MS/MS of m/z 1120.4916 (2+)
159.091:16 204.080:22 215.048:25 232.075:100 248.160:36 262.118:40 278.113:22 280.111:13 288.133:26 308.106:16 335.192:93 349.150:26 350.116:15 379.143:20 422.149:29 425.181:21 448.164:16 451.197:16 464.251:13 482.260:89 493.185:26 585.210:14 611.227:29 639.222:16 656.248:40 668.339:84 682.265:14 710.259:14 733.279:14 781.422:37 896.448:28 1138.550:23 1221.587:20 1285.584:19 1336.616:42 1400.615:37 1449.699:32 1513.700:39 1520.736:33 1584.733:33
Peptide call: AC(cam)FNYALDM(ox)NQDLWFSTK
Confidence: 0.99
PTMs: carbamidomethylation on C2 and oxidation on M9; Elemental formula: C100H142N24O31S2; Share of listed intensity explained: 88%; Cleavages seen: 14 of 17; Taxon: Acetivibrio thermocellus
Fragment ions: 232.08 [b2]; 335.19 [y3]; 482.26 [y4]; 668.34 [y5]; 1336.62 [y11-CH4SO]; 262.12 [int. FN]; 656.25 [b5]; 1513.70 [y12]; 1400.62 [y11]; 781.42 [y6]; 248.16 [y2]; 1520.74 [y13-CH4SO]; 1584.73 [y13]; 1449.70 [y12-CH4SO]; 422.15 [int. C(cam)FN]; 896.45 [y7]; 493.19 [b4]; 349.15 [int. NYA]; 1138.55 [y9]; 278.11 [int. NY]; 204.08 [a2]; 425.18 [int. FNY]; 1221.59 [y10-CH4SO]; 379.14 [b3]; 1285.58 [y10]; 308.11 [int. C(cam)F]; 639.22 [b5-NH3]; 159.09 [immonium W]; 710.26 [b6-NH3]; 585.21 [int. C(cam)FNY]; 280.11 [int. C(cam)F-CO]; 464.25 [y4-H2O]

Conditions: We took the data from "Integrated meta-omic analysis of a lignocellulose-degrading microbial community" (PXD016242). Proteins were digested with trypsin. Peptides were fragmented with HCD and the spectra were recorded on Q Exactive.